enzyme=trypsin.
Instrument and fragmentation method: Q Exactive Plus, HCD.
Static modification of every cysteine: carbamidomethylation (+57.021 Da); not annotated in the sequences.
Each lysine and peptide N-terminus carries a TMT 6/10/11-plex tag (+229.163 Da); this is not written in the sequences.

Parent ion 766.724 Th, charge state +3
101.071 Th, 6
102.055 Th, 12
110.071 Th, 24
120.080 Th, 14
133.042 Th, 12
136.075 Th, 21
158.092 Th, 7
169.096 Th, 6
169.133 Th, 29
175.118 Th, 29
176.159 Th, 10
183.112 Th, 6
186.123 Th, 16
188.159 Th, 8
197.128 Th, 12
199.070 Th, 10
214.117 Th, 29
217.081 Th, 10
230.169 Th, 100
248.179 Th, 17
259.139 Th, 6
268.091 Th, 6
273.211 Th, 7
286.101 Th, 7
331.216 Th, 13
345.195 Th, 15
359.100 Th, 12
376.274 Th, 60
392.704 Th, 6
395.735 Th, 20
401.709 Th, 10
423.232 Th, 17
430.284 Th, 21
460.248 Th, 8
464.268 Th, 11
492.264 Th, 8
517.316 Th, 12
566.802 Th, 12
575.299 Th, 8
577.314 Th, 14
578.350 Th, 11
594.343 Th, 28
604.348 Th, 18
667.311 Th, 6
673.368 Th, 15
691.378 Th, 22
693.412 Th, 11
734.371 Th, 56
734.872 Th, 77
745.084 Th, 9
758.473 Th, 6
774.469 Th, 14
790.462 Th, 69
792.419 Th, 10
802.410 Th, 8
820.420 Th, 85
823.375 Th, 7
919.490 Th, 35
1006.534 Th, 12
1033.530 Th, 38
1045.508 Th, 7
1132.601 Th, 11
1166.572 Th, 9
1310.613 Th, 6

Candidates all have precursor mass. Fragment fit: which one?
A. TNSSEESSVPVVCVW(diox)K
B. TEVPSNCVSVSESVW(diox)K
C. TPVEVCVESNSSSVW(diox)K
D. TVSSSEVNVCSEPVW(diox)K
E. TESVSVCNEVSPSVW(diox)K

Candidate D. How many b and y ions does each candidate match? 4 for A, 4 for B, 4 for C, 16 for D and 4 for E.

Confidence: probable, 90%
Fragment matches: 102.055 [Imm-E], 133.042 [Imm-C(cam)], 169.133 [internal PV-28], 186.123 [internal VN-28], 197.128 [internal PV], 199.070 [internal SE-18], 214.117 [internal VN], 217.081 [internal SE], 230.169 [intact tag], 331.216 [b1], 376.274 [y1], 395.735 [y4(2+)], 430.284 [b2], 517.316 [b3], 577.314 [y2-17], 594.343 [y2], 604.348 [b4], 673.368 [b5-18], 691.378 [b5], 693.412 [y3], 790.462 [y4], 802.410 [b6-18], 820.420 [b6], 919.490 [b7], 1006.534 [y6], 1033.530 [b8], 1132.601 [b9], 1166.572 [y7]